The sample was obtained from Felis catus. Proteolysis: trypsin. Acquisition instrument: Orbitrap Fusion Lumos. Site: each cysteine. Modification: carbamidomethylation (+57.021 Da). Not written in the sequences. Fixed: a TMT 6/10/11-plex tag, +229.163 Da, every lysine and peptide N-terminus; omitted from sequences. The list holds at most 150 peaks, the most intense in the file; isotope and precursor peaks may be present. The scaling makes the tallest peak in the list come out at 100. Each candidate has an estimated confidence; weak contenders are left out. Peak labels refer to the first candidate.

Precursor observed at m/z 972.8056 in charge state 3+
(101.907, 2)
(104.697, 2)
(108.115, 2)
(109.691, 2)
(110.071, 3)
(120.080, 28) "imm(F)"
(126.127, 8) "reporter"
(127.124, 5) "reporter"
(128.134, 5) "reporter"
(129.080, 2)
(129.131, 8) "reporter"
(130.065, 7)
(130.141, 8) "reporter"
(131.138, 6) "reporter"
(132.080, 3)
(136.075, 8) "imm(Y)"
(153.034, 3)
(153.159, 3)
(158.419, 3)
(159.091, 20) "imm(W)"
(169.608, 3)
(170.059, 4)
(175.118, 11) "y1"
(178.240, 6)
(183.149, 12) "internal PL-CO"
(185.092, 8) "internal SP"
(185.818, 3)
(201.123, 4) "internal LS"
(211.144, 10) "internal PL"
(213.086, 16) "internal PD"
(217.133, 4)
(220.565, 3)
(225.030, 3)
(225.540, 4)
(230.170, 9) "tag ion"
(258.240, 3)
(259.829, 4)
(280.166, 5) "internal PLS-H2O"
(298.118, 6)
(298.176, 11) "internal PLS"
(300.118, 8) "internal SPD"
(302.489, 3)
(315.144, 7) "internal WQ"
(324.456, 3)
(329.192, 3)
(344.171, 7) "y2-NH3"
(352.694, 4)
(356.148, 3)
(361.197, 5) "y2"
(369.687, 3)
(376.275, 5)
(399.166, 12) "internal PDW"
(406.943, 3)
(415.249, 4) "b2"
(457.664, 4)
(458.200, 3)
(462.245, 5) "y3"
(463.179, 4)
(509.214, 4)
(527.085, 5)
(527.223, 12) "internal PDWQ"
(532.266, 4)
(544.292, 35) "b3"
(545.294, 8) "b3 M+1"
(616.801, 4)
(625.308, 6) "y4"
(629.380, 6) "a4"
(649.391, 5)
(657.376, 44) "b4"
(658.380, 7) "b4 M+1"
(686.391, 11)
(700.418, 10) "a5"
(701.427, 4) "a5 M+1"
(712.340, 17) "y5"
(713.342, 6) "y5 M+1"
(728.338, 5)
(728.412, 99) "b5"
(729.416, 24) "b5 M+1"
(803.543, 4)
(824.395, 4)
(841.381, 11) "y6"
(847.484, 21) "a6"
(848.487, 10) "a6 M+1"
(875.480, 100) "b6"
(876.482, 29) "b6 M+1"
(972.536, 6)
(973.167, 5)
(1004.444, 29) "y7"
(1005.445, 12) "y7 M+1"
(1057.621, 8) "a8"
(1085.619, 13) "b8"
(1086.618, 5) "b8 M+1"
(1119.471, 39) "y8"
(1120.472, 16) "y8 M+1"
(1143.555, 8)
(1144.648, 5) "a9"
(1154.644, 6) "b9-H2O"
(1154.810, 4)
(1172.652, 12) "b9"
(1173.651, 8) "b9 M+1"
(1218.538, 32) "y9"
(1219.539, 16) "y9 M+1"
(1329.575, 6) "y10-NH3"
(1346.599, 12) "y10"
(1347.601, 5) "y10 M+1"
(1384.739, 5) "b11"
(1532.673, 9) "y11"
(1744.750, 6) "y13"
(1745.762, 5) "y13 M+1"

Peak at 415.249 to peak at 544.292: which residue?
Subtraction gives 129.043, which matches the residue mass of glutamate (E) (129.043).

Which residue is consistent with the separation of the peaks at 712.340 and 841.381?
The observed gap, 129.041, agrees with the residue mass of glutamate (E), 129.043.

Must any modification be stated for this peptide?
No, none to report.

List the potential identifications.
GQELAFPLSPDWQVDYESYTWR [0.99]

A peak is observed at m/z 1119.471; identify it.
The peak at m/z 1119.471 is the ion y8, which here means the last 8 residues (DYESYTWR), charge 1+.